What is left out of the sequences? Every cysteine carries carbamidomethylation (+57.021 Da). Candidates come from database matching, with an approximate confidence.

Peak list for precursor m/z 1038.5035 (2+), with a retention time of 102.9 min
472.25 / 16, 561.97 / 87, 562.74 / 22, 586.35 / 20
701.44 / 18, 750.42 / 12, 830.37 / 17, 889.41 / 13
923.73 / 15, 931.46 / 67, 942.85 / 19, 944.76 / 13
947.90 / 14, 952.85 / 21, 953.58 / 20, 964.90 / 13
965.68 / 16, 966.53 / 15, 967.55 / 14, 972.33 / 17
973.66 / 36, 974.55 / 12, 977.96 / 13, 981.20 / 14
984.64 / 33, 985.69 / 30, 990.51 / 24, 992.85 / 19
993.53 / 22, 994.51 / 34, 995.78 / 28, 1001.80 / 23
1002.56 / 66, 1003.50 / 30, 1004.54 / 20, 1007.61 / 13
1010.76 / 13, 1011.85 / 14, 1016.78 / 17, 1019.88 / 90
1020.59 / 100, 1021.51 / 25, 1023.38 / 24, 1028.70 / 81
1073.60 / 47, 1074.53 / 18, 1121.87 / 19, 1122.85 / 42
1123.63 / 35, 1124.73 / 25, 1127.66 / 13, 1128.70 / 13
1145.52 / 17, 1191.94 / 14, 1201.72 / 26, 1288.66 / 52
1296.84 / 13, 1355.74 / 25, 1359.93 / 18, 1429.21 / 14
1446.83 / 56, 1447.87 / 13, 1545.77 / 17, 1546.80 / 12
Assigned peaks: 586.35 = y5, 701.44 = y6 +D, 830.37 = y7 +E, 931.46 = y8 +T, 1002.56 = y9 +A, 1073.60 = y10 +A, 1201.72 = y11 +Q, 1288.66 = y12 +S, 1446.83 = y14 +SA, 1545.77 = y15 +V, 953.58 = y18++ +E[Methyl]GC, 1145.52 = b12, 1447.87 = y14 iso1, 1546.80 = y15 iso1
Rank 1: AVE[Methyl]GCVSASQAATEDGQLLR
Conf.: 85%
Competing matches: anything else, 15%
PTMs: methylation on E3
Explained intensity: 26%
Cleavages seen: 11 of 19
Source protein: Talin-1 (TLN1, Q9Y490)
Protein's organism: Homo sapiens
Neutral mass: 2074.992 Da

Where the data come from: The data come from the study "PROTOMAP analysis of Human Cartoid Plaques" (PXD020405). In terms of species, the sample is from Homo sapiens. Experimental condition: material: carotid atherosclerotic plaque tissue; clinical group: carotid atherosclerosis; method: SDS-PAGE in-gel tryptic digest, label-free LC-MS/MS; fraction: gel band 1. Peptides were generated by digestion with trypsin. How were the ions fragmented? By CID. Fragments were measured at unit resolution, so match them within 0.5 m/z.